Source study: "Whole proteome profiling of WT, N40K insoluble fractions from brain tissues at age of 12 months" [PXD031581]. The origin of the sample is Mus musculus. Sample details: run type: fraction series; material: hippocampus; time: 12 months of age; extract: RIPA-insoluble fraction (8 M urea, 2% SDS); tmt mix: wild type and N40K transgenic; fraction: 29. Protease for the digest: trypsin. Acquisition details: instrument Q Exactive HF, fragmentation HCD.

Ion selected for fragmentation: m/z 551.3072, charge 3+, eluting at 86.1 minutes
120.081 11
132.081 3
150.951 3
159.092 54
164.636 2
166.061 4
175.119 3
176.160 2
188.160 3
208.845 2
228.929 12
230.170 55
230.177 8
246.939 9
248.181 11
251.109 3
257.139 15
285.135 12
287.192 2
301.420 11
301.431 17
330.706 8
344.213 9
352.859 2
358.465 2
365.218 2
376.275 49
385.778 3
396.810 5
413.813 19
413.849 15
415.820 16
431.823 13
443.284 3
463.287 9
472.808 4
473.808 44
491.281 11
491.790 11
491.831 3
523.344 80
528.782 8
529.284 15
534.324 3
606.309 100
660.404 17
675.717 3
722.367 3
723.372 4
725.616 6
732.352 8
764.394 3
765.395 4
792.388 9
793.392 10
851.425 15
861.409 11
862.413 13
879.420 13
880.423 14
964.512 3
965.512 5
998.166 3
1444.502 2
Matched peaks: imm. F = 120.08 | imm. W = 159.09 | tag ion = 230.17 | int. HF-28 = 257.14 | int. HF = 285.14 | b1 = 287.19 | y3^2 = 330.71 | b2 = 344.21 | y1 = 376.28 | a3 = 463.29 | b3 = 491.28 | y2 = 523.34 | b4 = 606.31 | y3 = 660.40 | a5 = 764.39 | b5 = 792.39 | a6 = 851.43 | b6-18 = 861.41 | b6 = 879.42 | b6 M+1 = 880.42
Top candidate: (tmt)-GGFDWSLHFK(tmt)
Confidence in the match: 99%
Alternative assignments: none close
Explained intensity: 61% | Cleavages seen: 9 of 9 | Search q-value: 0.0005 | From protein: Polypeptide N-acetylgalactosaminyltransferase 16 (Galnt16, Q9JJ61) | Protein positions: 259-268 | Taxon: Mus musculus | Residues the ladder does not order: none